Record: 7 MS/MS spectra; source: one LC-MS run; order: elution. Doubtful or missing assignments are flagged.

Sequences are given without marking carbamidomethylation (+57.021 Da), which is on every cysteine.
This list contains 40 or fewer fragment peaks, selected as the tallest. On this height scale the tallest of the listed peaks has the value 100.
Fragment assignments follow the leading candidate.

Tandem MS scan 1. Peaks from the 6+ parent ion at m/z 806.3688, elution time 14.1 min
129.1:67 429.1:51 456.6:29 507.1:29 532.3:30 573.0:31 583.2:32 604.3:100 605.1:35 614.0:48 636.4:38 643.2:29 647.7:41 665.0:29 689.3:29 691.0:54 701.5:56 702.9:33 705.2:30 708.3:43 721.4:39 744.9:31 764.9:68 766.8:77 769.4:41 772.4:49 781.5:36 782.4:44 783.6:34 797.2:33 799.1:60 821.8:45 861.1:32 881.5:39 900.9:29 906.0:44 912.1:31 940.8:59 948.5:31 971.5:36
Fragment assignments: -
Peptide candidates: unassigned

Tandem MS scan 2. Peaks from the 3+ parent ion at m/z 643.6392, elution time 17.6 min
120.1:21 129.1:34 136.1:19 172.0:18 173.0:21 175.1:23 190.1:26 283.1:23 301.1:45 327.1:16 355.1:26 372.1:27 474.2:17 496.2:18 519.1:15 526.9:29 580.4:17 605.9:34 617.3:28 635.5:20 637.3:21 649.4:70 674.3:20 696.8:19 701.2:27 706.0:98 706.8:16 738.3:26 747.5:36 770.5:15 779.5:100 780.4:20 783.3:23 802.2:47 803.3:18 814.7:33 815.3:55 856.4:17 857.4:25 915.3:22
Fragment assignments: -
Peptide candidates: none found

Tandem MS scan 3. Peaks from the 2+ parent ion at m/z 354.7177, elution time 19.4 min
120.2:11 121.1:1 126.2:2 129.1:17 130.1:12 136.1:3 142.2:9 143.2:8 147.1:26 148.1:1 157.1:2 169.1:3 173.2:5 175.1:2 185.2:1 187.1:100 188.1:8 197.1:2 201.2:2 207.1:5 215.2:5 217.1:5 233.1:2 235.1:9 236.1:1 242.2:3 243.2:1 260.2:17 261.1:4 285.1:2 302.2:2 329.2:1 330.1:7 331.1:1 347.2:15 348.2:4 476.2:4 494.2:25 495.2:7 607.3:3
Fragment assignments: -
Peptide candidates: no reliable match

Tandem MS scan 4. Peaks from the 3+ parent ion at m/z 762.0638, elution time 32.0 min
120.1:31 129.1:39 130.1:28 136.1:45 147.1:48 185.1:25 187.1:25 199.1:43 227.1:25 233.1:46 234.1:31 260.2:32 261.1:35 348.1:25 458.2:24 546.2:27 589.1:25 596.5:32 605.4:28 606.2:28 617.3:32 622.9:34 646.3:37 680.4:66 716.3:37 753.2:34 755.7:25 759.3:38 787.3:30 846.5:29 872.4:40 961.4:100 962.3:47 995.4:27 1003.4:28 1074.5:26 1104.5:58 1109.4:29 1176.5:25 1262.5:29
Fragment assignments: 147.1: y1 +K | 260.2: y2 +I | 187.1: y3++ +L | 617.3: y5 +IM | 846.5: y7 +ND | 961.4: y8 +D | 1074.5: y9 +L | 227.1: b2 +II | 233.1: b4++ +TH | 605.4: b11++ | 129.1: y1-H2O | 596.5: b11-H2O++ | 1003.4: b18-H2O++ | 199.1: a2 | 546.2: b10-H2O++ or b10-NH3++ | 755.7: precursor-H2O+++ | 120.1: imm. F | 962.3: y8 isotope
Peptide candidates:
  IITHPNFNGNTLDNDIMLIK at M+1 [0.90]
PTMs: none
Theoretical neutral mass: 2282.1729 Da
Bonds covered: 9 of 19

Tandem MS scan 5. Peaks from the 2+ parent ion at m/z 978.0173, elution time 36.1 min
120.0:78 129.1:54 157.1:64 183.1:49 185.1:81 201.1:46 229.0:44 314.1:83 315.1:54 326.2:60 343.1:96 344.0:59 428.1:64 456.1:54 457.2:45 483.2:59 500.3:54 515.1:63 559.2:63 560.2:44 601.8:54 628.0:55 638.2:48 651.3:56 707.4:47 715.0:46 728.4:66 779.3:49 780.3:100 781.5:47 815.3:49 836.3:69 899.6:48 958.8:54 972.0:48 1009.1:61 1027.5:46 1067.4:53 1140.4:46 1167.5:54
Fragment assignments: -
Peptide candidates: not identified

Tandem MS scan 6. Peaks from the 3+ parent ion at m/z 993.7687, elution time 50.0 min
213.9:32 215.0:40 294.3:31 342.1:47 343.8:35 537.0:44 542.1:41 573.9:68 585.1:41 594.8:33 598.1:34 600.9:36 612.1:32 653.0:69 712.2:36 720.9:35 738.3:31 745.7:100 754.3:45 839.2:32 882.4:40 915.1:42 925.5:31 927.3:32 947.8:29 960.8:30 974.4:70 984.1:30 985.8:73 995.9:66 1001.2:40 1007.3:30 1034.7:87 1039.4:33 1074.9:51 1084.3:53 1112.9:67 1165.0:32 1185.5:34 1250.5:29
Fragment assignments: -
Peptide candidates: no reliable match

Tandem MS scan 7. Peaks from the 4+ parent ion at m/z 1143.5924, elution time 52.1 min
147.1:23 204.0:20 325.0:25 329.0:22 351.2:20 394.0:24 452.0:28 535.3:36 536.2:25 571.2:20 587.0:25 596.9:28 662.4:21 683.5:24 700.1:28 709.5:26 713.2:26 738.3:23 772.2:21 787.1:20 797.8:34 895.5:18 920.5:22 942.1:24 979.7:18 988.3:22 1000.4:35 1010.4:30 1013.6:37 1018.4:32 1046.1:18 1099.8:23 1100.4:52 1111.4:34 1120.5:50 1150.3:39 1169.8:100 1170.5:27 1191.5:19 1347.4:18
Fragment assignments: -
Peptide candidates: not identified

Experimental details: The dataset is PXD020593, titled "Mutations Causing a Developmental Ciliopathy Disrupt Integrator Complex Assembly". The study's record names Drosophila melanogaster and Homo sapiens. Sample conditions: strain: S2. The protein sample was treated with trypsin for digestion. The spectra were recorded on Orbitrap Fusion. Fragment m/z values are accurate only to about 0.5.